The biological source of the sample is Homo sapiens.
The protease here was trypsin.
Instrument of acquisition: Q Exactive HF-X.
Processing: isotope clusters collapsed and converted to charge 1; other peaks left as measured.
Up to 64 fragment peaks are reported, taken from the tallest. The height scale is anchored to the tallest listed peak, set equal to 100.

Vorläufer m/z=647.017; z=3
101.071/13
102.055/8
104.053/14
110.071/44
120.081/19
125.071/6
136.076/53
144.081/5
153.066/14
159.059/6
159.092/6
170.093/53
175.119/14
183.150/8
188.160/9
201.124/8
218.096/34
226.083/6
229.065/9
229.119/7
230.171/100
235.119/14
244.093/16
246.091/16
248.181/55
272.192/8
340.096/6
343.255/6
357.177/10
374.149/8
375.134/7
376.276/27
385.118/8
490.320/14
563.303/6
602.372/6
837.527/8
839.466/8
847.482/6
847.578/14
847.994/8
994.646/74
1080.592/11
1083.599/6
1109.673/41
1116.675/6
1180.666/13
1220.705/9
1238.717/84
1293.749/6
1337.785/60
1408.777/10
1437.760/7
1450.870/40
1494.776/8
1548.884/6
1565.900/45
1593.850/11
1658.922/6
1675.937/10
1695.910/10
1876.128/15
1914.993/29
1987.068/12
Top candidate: NMQDLVEDFK[TMT6plex]NK[TMT6plex] (confident, 99%)
PTMs: a TMT 6/10/11-plex tag on K10 and a TMT 6/10/11-plex tag on K12
Monoisotopic mass: 1938.0286 Da
Cleavages seen: 10 of 11
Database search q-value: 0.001
Observed mass: 1938.029 Da
Stretches of unproven order: N1-M2
Peaks accounted for:
Q immonium 101.07
E immonium 102.06
M immonium 104.05
F immonium 120.08
DL-CO internal 201.12
a2+ 218.10
b2-NH3+ 229.07
DL internal 229.12
cleaved tag 230.17
QD internal 244.09
b2+ 246.09
QDL internal 357.18
b3+ 374.15
MQD internal 375.13
y1+ 376.28
y2+ 490.32
y10++ 847.48
y3+ 847.58
y4+ 994.65
y5+ 1109.67
y6-H2O+ 1220.71
y6+ 1238.72
y7+ 1337.79
y8+ 1450.87
y9-NH3+ 1548.88
y9+ 1565.90
y10-H2O+ 1675.94